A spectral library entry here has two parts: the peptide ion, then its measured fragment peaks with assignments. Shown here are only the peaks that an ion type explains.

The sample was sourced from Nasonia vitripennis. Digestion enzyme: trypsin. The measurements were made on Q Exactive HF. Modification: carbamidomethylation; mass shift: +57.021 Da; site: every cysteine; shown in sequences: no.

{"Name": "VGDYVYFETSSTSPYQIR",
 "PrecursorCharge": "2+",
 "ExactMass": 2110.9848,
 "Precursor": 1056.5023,
 "mz_values": [175.119, 235.143, 251.102, 263.138, 272.123, 279.095, 283.143, 288.201, 311.137, 336.118, 378.164, 389.181, 407.192, 416.260, 435.186, 440.182, 506.260, 534.255, 659.354, 669.320, 676.377, 697.316, 763.409, 864.458, 951.491, 973.430, 1021.500, 1038.520, 1121.556, 1139.568, 1250.593, 1251.579, 1268.611, 1415.679, 1561.723, 1578.741, 1677.800],
 "intensity_values": [1473, 1036, 1125, 1453, 2966, 561, 615, 789, 609, 2255, 756, 625, 3516, 280, 5176, 564, 1869, 2000, 468, 630, 4170, 862, 2537, 2169, 3337, 273, 594, 4800, 512, 6460, 665, 305, 6250, 7852, 696, 10000, 1364],
 "ann": ["y1", "int YV-CO", "int DY-CO", "int YV", "b3", "int DY", "int YF-CO", "y2", "int YF", "int GDY", "int DYV", "int PYQ", "a4", "y3", "b4", "int YFE", "a5", "b5", "y5-NH3", "a6", "y5", "b6", "y6", "y7", "y8", "b8", "y9-NH3", "y9", "y10-H2O", "y10", "y11-H2O", "y11-NH3", "y11", "y12", "y13-NH3", "y13", "y14"]}
Match confidence: secure

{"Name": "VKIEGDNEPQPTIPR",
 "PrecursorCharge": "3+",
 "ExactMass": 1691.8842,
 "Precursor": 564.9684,
 "mz_values": [175.119, 211.144, 228.171, 255.146, 272.173, 292.182, 385.260, 396.223, 404.738, 583.355, 694.391, 711.411, 808.467, 868.407, 885.435],
 "intensity_values": [1363, 487, 577, 1006, 1316, 1549, 256, 449, 367, 10000, 643, 451, 1040, 616, 3129],
 "ann": ["y1", "b2-NH3", "b2", "y2-NH3", "y2", "y5++", "y3", "y7-NH3++", "y7++", "y5", "y6-NH3", "y6", "y7", "b8-NH3", "b8"]}
Match confidence: secure

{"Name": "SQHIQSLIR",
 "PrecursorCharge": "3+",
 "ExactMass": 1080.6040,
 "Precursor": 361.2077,
 "mz_values": [84.045, 86.097, 101.071, 110.071, 112.087, 158.092, 175.119, 271.175, 288.203, 299.688, 335.144, 336.128, 353.156, 401.288, 433.762, 466.238, 488.317, 488.785, 598.360, 599.349, 616.381, 729.458],
 "intensity_values": [1301, 10000, 734, 1921, 233, 217, 2866, 414, 1997, 224, 146, 188, 1212, 754, 154, 237, 2007, 436, 218, 795, 707, 235],
 "ann": ["Imm-Q-NH3", "Imm-L/I", "Imm-Q", "Imm-H", "Imm-R-NH3", "y1-NH3", "y1", "y2-NH3", "y2", "y5-H2O++", "b3-H2O", "b3-NH3", "b3", "y3", "y7++", "b4", "y4", "y8-H2O++", "y5-H2O", "y5-NH3", "y5", "y6"]}
Match confidence: secure

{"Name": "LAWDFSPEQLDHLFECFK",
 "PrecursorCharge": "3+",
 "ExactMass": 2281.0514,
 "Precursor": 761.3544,
 "mz_values": [157.133, 159.091, 185.128, 294.180, 355.158, 373.150, 454.213, 486.234, 583.259, 660.301, 730.315, 733.345, 773.369, 781.869, 825.384, 843.401, 898.917, 899.418, 956.434, 980.468, 1049.473, 1095.494, 1208.567, 1336.630, 1562.718],
 "intensity_values": [3127, 10000, 2881, 1492, 1661, 834, 1389, 980, 1729, 953, 2198, 1087, 1075, 8818, 3962, 1594, 2328, 2991, 3105, 2305, 1028, 2395, 1515, 1089, 1855],
 "ann": ["a2", "Imm-W", "b2", "y2", "int PEQ", "int AWD", "y3", "b4", "y4", "y10-NH3++", "y5", "y11++", "y12-NH3++", "y12++", "y13++", "y6", "y14++", "y14++ 13C", "y15++", "y7", "y16++", "y8", "y9", "y10", "y12"]}
Match confidence: secure